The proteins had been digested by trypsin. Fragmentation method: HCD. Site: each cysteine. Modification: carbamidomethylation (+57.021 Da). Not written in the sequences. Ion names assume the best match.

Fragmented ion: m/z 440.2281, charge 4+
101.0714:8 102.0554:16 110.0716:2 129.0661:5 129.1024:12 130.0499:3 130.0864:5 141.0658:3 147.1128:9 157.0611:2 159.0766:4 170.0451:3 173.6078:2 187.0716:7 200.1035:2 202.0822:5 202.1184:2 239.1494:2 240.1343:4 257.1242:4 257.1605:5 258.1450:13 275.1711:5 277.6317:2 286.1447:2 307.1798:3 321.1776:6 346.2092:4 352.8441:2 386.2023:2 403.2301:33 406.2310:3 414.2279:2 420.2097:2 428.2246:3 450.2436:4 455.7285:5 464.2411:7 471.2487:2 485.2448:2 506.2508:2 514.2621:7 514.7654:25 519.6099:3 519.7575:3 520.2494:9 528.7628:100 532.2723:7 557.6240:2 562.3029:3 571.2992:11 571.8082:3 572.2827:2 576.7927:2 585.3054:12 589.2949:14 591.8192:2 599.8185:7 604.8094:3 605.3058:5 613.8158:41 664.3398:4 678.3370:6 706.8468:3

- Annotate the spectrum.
  immonium Q = 101.0714, immonium E = 102.0554, GA internal = 129.0661, y_1-H2O = 129.1024, y_1-NH3 = 130.0864, y_1 = 147.1128, GE-CO internal = 159.0766, y_3(2+) = 173.6078, GE internal = 187.0716, QA internal = 200.1035, b_2 = 202.0822, y_4(2+) = 202.1184, GAQ internal = 257.1242, y_2-H2O = 257.1605, y_2-NH3 = 258.1450, y_2 = 275.1711, y_6-H2O(2+) = 286.1447, y_3 = 346.2092, b_9(3+) = 352.8441, y_4-NH3 = 386.2023, y_4 = 403.2301, b_7-NH3(2+) = 420.2097, b_8-NH3(2+) = 455.7285, b_8(2+) = 464.2411, NVDR internal = 485.2448, y_5-H2O = 514.2621, y_14(3+) = 519.6099, b_9-H2O(2+) = 519.7575, b_9-NH3(2+) = 520.2494, b_9(2+) = 528.7628, y_5 = 532.2723, y_15(3+) = 557.6240, b_5 = 572.2827, b_10-NH3(2+) = 576.7927, b_10(2+) = 585.3054, y_6 = 589.2949, b_11-H2O(2+) = 604.8094, b_11-NH3(2+) = 605.3058, b_11(2+) = 613.8158, b_12(2+) = 678.3370, b_13(2+) = 706.8468

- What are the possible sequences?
  SNVDRRQAEIGEGAQK - 99%

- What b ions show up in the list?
  b2, b5, b8, b9, b10, b11, b12 and b13.

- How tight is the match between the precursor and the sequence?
  The m/z should be 440.2277 in theory, so the error is +0.9 ppm.

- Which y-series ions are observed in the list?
  y1, y2, y3, y4, y5, y6, y14 and y15.

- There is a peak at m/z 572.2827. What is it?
  It is b_5 at m/z 572.2827: the first 5 residues (SNVDR), charge 1+.